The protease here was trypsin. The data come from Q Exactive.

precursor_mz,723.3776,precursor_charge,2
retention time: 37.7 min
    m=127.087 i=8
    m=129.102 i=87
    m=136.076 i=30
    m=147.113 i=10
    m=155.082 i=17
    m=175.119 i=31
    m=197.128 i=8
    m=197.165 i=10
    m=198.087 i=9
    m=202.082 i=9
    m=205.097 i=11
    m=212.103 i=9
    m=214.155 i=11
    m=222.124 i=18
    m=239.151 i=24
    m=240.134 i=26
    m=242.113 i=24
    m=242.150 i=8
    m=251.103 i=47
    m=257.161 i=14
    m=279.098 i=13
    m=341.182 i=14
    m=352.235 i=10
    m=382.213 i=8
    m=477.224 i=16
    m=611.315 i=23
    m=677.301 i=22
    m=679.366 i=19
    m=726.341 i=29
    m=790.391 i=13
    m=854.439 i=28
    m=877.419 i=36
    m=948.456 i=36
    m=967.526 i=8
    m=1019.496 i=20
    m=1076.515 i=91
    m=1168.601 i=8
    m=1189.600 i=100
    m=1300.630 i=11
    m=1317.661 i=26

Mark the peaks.
y1 175.12
y4 477.22
y6 677.30
y7 790.39
y8 877.42
y9 948.46
y10 1019.50
y11 1076.52
y12 1189.60
y13 1317.66
b2 257.16
y13-NH3 1300.63
b2-H2O 239.15
b2-NH3 240.13
b3-H2O 352.24
QL-CO internal 214.16
QL internal 242.15

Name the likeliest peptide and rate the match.
1. KQLGAASIAEC(cam)AAR (99%)
Likely interfering peptide: DYSNLKDTAYTR, 2+, precursor 723.85. Ions: b2 279.10, y5 611.32, y6 726.34, y7 854.44, y8 967.53, y10 1168.60